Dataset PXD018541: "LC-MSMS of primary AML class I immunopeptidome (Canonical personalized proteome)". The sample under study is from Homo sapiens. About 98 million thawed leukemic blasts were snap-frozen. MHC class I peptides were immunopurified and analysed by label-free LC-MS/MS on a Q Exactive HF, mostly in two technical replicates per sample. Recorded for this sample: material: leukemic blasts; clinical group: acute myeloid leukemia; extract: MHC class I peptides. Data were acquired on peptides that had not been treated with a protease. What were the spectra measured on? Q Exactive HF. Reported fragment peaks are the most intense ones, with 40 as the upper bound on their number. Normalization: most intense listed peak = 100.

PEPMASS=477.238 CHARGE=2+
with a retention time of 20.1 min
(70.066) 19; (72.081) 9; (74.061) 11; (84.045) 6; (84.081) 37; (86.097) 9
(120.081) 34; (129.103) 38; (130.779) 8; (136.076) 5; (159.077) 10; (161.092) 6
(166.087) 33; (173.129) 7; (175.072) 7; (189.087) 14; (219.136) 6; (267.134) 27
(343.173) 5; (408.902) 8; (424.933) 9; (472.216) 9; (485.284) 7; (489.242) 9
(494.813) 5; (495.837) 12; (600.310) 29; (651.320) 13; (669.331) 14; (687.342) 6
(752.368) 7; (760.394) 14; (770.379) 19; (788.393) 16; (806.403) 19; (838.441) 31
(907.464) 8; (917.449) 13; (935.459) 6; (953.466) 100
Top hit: DAREKSTF - 98%
Formula: C40H64N12O15
Theoretical neutral mass: 952.4614 Da
Intensity explained: 63%
Bonds covered: 6 of 7
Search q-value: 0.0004
Protein match: Bcl-2-associated transcription factor 1 (BCLAF1, Q9NYF8)
Location: 520-527
Taxon: Homo sapiens
Measured neutral mass: 952.461 Da
Order not shown by the fragments: A2-R3
Matched peaks:
(70.066) 19 ?; (72.081) 9 ?; (74.061) 11 imm. T; (84.045) 6 imm. E-H2O; (84.081) 37 imm. K-NH3; (86.097) 9 ?
(120.081) 34 imm. F; (129.103) 38 ?; (130.779) 8 ?; (136.076) 5 ?; (159.077) 10 a2+; (161.092) 6 ?
(166.087) 33 y1+; (173.129) 7 ?; (175.072) 7 ?; (189.087) 14 ?; (219.136) 6 ?; (267.134) 27 y2+
(343.173) 5 b3+; (408.902) 8 ?; (424.933) 9 ?; (472.216) 9 b4+; (485.284) 7 int(AREK); (489.242) 9 ?
(494.813) 5 ?; (495.837) 12 ?; (600.310) 29 b5+; (651.320) 13 ?; (669.331) 14 b6-H2O+; (687.342) 6 b6+
(752.368) 7 ?; (760.394) 14 a7+; (770.379) 19 b7-H2O+; (788.393) 16 b7+; (806.403) 19 ?; (838.441) 31 y7+
(907.464) 8 ?; (917.449) 13 ?; (935.459) 6 ?; (953.466) 100 prec+